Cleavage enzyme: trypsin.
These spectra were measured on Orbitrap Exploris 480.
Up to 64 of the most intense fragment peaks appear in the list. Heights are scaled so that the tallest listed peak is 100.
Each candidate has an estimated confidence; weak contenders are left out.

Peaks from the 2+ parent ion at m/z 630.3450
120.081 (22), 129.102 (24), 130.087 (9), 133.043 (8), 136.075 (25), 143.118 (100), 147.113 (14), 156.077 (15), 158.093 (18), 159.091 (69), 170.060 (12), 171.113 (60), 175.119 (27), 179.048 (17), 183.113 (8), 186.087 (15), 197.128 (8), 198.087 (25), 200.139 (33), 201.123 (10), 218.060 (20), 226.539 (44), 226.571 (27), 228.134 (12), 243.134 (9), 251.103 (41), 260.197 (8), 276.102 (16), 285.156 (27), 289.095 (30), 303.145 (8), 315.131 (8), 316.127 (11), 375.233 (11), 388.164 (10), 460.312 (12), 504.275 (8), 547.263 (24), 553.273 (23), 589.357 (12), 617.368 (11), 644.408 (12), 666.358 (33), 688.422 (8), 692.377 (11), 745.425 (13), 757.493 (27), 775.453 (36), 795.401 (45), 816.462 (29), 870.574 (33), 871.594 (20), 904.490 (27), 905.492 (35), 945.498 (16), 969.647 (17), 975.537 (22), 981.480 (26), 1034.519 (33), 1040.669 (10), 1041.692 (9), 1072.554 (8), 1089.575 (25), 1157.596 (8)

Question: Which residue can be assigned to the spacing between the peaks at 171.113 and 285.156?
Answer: That is a gap of 114.043, so it matches asparagine (N) (residue mass 114.043).

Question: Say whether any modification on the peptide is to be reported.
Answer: No reportable modification.

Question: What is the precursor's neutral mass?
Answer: 1258.675 Da [(m/z − 1.00728) × 2].

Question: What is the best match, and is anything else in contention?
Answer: AVNAESVESLLK - high

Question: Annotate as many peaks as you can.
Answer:
147.113 → y1 +K
260.197 → y2 +L
460.312 → y4 +SL
589.357 → y5 +E
688.422 → y6 +V
775.453 → y7 +S
904.490 → y8 +E
975.537 → y9 +A
1089.575 → y10 +N
171.113 → b2 +AV
285.156 → b3 +N
129.102 → y1-H2O
130.087 → y1-NH3
1072.554 → y10-NH3
143.118 → a2
315.131 → NAE internal

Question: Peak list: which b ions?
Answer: b2 and b3.

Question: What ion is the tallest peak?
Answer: The peak at m/z 143.118 belongs to a2, i.e. the first 2 residues (AV), charge 1+, minus CO.

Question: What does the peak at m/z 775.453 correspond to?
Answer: The peak at m/z 775.453 is assigned to y7, which represents the last 7 residues (SVESLLK), charge 1+.

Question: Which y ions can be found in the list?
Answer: y1, y2, y4, y5, y6, y7, y8, y9 and y10.